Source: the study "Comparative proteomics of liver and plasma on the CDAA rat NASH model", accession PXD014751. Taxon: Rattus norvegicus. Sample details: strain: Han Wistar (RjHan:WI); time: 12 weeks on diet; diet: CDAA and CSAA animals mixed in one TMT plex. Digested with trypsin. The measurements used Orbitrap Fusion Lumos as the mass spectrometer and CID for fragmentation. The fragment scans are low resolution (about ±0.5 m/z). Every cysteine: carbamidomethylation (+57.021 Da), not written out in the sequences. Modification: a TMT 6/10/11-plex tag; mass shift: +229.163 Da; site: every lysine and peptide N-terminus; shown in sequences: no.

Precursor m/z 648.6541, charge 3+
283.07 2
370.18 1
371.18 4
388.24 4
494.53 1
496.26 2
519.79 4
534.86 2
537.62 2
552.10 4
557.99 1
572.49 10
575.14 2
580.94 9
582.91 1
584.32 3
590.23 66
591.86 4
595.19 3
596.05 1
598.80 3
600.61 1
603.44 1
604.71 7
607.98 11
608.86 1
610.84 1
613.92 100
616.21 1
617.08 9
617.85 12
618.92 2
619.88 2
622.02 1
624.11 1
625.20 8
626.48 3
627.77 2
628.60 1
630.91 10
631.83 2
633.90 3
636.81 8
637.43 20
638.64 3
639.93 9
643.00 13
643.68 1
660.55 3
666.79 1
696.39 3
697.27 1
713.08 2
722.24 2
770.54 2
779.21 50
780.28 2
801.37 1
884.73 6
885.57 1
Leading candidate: HEEAPGHRPTTNPNAS
Match confidence: secure, 99%
Modifications: only the fixed ones
Precursor mass error: -2.2 ppm
Matched intensity: 59%
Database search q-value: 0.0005
Taxon: Rattus norvegicus
Peptide ends: one end was not made by the enzyme
Order not fixed by the main ion series: H1-E3, P5-R8, P9-N12, P13-N14
Peaks accounted for:
- y4, 388.24
- y13 2+, 660.55
- b4, 696.39
- b8 2+, 572.49
- b12 2+, 779.21
- b14 2+, 884.73
- b14 3+, 590.23
- b15 3+, 613.92
- y4-NH3, 371.18
- prec-H2O 3+, 643.00
- b4 iso1, 697.27